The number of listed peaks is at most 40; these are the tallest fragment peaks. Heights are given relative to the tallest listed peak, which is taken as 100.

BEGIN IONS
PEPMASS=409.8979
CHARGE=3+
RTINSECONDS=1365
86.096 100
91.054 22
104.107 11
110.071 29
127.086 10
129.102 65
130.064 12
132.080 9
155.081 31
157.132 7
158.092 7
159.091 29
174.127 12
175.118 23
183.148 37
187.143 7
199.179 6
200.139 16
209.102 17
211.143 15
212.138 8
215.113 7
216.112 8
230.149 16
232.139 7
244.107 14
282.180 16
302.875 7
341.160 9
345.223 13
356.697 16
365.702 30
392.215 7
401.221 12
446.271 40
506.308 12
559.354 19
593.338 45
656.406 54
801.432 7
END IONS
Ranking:
1. EALLAHSFLAR (confident)
PTMs: none | Precursor error: -4.3 ppm | Explained intensity: 35% | Taxon: Mus musculus | Observed mass: 1226.672 Da | Stretches of unproven order: E1-L4, F8-A10
Interpreted peaks: 86.096: imm L/I; 593.338: y(5); 365.702: y(6)^2; 110.071: imm H; 175.118: y(1); 356.697: y(6)-18^2; 401.221: y(7)^2; 506.308: y(4); 801.432: y(7); 158.092: y(1)-17; 392.215: y(7)-18^2

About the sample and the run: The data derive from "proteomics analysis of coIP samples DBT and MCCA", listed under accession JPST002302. The specimen is from Mus musculus. Sample conditions: genotype: wild type; treatment: anti-DBT antibody pull-down. Cleavage enzyme: trypsin. Run on Q Exactive, fragmented with HCD.